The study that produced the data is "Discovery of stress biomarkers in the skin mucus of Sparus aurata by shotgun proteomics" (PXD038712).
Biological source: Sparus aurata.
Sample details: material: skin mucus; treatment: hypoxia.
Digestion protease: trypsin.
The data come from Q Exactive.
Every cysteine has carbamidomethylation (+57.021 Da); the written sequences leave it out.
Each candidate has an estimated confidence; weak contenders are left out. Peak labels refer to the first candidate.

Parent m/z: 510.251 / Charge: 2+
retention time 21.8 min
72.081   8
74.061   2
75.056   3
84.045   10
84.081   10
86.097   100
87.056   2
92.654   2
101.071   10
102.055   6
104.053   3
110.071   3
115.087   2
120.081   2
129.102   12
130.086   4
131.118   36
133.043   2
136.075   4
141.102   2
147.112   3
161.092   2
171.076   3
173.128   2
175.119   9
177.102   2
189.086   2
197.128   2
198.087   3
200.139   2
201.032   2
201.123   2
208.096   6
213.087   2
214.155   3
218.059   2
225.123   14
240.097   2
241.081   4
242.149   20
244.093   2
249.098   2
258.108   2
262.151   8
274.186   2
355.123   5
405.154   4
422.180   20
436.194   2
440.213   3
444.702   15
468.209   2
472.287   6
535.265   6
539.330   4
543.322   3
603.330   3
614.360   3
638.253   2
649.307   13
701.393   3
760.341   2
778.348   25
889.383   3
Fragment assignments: y1 at 175.12 | y2 at 262.15 | y3 at 422.18 | y4 at 535.27 | y5 at 649.31 | y6 at 778.35 | b2 at 242.15 | y3-NH3 at 405.15 | y6-H2O at 760.34 | y7-NH3 at 889.38 | y7-H2O^2 at 444.70 | b2-NH3 at 225.12 | b4-NH3 at 468.21 | a2 at 214.16 | internal-QE-H2O at 240.10 | internal-EN at 244.09 | internal-QE at 258.11 | immonium E-H2O at 84.05 | immonium L/I at 86.10 | immonium N at 87.06 | immonium Q at 101.07 | immonium E at 102.06 | immonium C(cam) at 133.04
Suggested sequence: LQENICSR
Estimated confidence: 99%
Modifications: only the fixed ones
Elemental formula: C40H70N14O15S
Monoisotopic mass: 1018.4866 Da
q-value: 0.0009